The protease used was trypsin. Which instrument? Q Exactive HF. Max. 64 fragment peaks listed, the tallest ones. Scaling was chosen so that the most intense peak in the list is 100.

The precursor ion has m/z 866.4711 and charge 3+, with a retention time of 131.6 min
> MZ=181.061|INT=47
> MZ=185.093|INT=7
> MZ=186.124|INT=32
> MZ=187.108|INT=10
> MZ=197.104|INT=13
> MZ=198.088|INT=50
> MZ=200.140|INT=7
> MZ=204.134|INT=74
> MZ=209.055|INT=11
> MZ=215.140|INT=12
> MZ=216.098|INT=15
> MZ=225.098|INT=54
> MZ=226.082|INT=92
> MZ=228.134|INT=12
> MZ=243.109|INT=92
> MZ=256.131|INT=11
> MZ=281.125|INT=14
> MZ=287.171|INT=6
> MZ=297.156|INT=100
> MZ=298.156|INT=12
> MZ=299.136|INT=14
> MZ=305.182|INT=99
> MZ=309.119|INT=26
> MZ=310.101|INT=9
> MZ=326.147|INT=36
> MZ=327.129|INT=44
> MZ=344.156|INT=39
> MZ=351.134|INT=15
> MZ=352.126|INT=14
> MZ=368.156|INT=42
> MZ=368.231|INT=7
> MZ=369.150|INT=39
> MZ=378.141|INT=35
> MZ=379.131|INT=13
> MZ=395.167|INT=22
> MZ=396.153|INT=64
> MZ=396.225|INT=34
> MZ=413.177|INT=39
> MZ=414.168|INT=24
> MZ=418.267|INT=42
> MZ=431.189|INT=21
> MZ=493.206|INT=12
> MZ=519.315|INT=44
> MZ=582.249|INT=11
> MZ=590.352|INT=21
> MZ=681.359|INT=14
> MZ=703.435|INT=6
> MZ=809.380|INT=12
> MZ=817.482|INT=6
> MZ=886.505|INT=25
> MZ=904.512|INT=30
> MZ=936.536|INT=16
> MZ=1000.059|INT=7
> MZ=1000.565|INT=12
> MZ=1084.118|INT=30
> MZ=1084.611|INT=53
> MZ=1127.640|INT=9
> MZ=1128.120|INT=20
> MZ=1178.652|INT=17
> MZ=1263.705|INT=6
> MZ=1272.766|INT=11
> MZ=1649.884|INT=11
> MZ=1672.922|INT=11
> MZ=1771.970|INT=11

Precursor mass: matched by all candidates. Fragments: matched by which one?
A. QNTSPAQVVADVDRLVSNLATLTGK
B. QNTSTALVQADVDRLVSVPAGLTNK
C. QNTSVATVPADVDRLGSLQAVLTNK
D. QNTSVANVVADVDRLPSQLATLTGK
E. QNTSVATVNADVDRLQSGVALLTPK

(A)
Matched b and y ion counts: 16 for A, 6 for B, 5 for C, 11 for D and 5 for E.

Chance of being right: 0.99
Assigned peaks: internal SP = 185.09, y2-H2O = 186.12, y2-NH3 = 187.11, internal NT-H2O = 198.09, internal QV-CO = 200.14, y2 = 204.13, internal TL = 215.14, internal NT = 216.10, b2-H2O = 225.10, b2-NH3 = 226.08, internal QV = 228.13, b2 = 243.11, internal SPA = 256.13, y3-H2O = 287.17, internal PAQ = 297.16, y3 = 305.18, b3-H2O = 326.15, b3-NH3 = 327.13, b3 = 344.16, internal PAQV = 396.23, b4-H2O = 413.18, y4 = 418.27, b4 = 431.19, y5 = 519.32, b6-NH3 = 582.25, y6 = 590.35, y7 = 703.44, b8-NH3 = 809.38, y8 = 817.48, y17++ = 886.51, y9 = 904.51, y19++ = 1000.06, y19++ 13C = 1000.57, y21++ = 1084.12, y21++ 13C = 1084.61, y12 = 1272.77, y16 = 1672.92